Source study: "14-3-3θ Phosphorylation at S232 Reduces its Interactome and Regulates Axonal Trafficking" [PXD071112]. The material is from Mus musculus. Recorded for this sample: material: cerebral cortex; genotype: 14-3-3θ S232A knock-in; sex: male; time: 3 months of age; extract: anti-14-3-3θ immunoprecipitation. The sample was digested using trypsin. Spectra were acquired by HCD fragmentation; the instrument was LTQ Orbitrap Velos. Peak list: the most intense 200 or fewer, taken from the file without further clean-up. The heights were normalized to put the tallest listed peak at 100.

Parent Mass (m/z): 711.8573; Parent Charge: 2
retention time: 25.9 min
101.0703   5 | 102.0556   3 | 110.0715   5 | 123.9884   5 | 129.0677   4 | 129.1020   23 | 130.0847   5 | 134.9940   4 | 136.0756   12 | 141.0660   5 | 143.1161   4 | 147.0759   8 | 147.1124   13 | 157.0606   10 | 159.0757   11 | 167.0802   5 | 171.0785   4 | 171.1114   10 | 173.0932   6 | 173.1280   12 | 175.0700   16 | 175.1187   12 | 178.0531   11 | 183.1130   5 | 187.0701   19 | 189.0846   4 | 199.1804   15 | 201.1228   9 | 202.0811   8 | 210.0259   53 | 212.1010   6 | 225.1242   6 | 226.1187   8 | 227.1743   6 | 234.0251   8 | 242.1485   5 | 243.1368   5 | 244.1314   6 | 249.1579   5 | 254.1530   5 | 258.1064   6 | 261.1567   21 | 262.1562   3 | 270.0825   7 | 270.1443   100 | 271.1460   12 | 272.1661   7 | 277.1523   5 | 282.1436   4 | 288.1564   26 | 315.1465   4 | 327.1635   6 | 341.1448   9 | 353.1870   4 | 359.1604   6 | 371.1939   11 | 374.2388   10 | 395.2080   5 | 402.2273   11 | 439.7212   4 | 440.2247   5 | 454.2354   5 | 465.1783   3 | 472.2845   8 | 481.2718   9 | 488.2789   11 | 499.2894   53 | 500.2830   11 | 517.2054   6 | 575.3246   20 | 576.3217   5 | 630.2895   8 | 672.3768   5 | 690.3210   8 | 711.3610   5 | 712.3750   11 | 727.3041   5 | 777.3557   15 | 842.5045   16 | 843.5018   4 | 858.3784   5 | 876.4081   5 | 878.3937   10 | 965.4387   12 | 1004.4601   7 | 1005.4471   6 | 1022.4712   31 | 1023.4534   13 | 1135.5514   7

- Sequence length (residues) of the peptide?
  The peptide is 14 residues long.

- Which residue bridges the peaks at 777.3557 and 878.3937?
  They sit 101.0380 apart, and that matches threonine (T) (residue mass 101.0477).

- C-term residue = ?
  It is lysine (K).

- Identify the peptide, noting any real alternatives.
  SSLLGSTSDSNLNK
How sure: 99%

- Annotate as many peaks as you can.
  147.11  y1
261.16  y2
374.24  y3
488.28  y4
575.32  y5
690.32  y6
777.36  y7
878.39  y8
439.72  y8²⁺
965.44  y9
1022.47  y10
1135.55  y11
175.07  b2
288.16  b3
129.10  y1-H2O
130.08  y1-NH3
244.13  y2-NH3
1004.46  y10-H2O
1005.45  y10-NH3
157.06  b2-H2O
270.14  b3-H2O
147.08  a2
262.16  y2 isotope
271.15  b3-H2O isotope
576.32  y5 isotope